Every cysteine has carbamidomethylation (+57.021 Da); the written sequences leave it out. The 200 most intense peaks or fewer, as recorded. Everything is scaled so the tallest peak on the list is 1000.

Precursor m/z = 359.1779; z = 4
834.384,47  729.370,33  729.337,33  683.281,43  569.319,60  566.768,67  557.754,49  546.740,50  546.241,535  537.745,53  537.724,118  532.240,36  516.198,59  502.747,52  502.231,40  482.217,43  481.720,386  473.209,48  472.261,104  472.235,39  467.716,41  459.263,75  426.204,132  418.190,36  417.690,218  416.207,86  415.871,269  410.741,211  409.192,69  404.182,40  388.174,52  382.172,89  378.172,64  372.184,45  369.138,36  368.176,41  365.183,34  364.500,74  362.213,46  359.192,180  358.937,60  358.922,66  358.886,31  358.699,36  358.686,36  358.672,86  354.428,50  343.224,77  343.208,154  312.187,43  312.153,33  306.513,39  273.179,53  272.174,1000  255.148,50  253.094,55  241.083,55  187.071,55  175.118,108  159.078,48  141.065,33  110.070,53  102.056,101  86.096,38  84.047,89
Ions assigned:
y1	175.12
y2	272.17
y3	343.21
y4	472.26
b2	253.09
b3	409.19
b6²⁺	382.17
b7	834.38
b7²⁺	417.69
b8²⁺	481.72
b9²⁺	546.24
b9³⁺	364.50
b10³⁺	388.17
y2-NH3	255.15
b8-NH3²⁺	473.21
b9-NH3²⁺	537.72
int. QEAP	426.20
int. PPCAQE	683.28
immonium E	102.06
immonium H	110.07
y2 M+1	273.18
b7²⁺ M+1	418.19
b8²⁺ M+1	482.22
b9²⁺ M+1	546.74
Proposed peptide: DHRPPCAQEAPR - high
Molecular formula: C58H92N22O19S; Theoretical neutral mass: 1432.6630 Da; Error: +13.6 ppm; Bonds covered: 8 of 11; Source protein: Sequestosome-1 (SQSTM1, Q13501); Protein's organism: Homo sapiens; Measured neutral mass: 1432.682 Da; Order taken from the database: D1-H2, P4-C6

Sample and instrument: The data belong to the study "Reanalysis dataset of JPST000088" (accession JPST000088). The sample was obtained from Homo sapiens. Protease used: trypsin. Instrument: TripleTOF 5600.